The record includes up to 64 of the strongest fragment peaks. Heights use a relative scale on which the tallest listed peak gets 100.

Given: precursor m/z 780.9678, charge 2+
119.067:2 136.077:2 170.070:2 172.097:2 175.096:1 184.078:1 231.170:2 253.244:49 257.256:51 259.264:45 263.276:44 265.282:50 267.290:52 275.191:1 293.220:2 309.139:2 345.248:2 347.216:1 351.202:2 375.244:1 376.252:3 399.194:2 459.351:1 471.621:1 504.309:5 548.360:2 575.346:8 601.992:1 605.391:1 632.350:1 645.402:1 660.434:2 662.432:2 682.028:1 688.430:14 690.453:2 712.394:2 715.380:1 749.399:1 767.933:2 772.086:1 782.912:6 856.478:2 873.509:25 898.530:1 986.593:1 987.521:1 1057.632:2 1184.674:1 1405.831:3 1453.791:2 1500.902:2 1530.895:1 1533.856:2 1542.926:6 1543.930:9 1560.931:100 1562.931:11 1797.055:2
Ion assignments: 376.252 = b1, 504.309 = b2, 575.346 = b3, 605.391 = y3, 660.434 = a4, 688.430 = b4, 856.478 = y6-NH3, 873.509 = y6, 986.593 = y7, 1057.632 = y8, 1560.931 = precursor
Putative peptide: (+304.21)-AQALPNGGPK(+304.21) - probable, 90%
Modified residues: a TMTpro tag on the N-terminus and a TMTpro tag on K10
Error: -4.5 ppm
Intensity explained: 30%
Cleavages seen: 5 of 9
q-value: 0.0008
Measured neutral mass: 1559.921 Da
Order not shown by the fragments: P5-G7, G8-K10

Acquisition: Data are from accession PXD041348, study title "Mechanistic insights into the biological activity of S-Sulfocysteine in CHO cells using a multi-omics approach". Sample: Cricetulus griseus. Cleaved with trypsin. These spectra were measured on timsTOF Pro.